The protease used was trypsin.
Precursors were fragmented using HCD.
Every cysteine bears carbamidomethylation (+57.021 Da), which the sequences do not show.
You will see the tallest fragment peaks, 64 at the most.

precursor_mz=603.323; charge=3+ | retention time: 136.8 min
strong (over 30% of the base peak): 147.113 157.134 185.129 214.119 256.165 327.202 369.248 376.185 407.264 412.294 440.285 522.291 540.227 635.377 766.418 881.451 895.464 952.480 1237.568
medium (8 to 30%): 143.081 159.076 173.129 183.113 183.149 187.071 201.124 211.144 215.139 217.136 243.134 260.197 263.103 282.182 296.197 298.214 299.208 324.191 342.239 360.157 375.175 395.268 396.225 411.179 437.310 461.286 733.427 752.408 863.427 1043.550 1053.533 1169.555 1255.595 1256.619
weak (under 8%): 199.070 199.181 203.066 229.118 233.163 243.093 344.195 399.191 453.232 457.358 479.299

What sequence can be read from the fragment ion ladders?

The precursor, m/z 603.323 with charge state 3+, has neutral mass 1806.947 Da.

y ladder, starting at 19.018 for water plus a proton, read from the C-terminus:
y1 147.113: +128.095 = K
y2 260.197: +113.084 = L/I
y3 407.264: +147.067 = F
y4 522.291: +115.027 = D
y5 635.377: +113.086 = L/I
y6 766.418: +131.041 = M
y7 895.464: +129.046 = E
y8 952.480: +57.016 = G
y9 1053.533: +101.053 = T
y11 1255.595: +202.062 = a gap that could be A + M, or D + S
Gap from the last y ion to MH+: 552.36 = an open gap

b-ion series, N-terminus onward, starting at 1.007 (a proton):
b2 185.129: +184.122 = a gap that could be A + L/I
b3 256.165: +71.036 = A
b4 327.202: +71.037 = A
b5 440.285: +113.083 = L/I

From b 440.285, y 1255.595 and the neutral mass: 113.08 = L/I

From these steps alone: [184.122]AALL[202.062]TGEMLDFLK. Any L could be I.

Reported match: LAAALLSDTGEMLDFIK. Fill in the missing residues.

- LA: calculated 184.121, observed 184.122
- SD: calculated 202.059, observed 202.062
Its calculated mass is 1806.944 Da, and the precursor gives 1806.947.

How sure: 99%
Interpreted peaks:
  147.113 y1 +K
  260.197 y2 +I
  407.264 y3 +F
  522.291 y4 +D
  635.377 y5 +L
  766.418 y6 +M
  895.464 y7 +E
  952.480 y8 +G
  1053.533 y9 +T
  1255.595 y11 +SD
  185.129 b2 +LA
  256.165 b3 +A
  327.202 b4 +A
  440.285 b5 +L
  1237.568 y11-H2O
  157.134 a2
  299.208 a4
  412.294 a5
  143.081 int AA
  159.076 int TG
  173.129 int LS-CO
  183.113 int LS-H2O
  187.071 int GE
  201.124 int LS
  203.066 int SD
  214.119 int AAA
  229.118 int LD
  263.103 int DF
  298.214 int ALL
  360.157 int MLD
  369.248 int AALL
  376.185 int LDF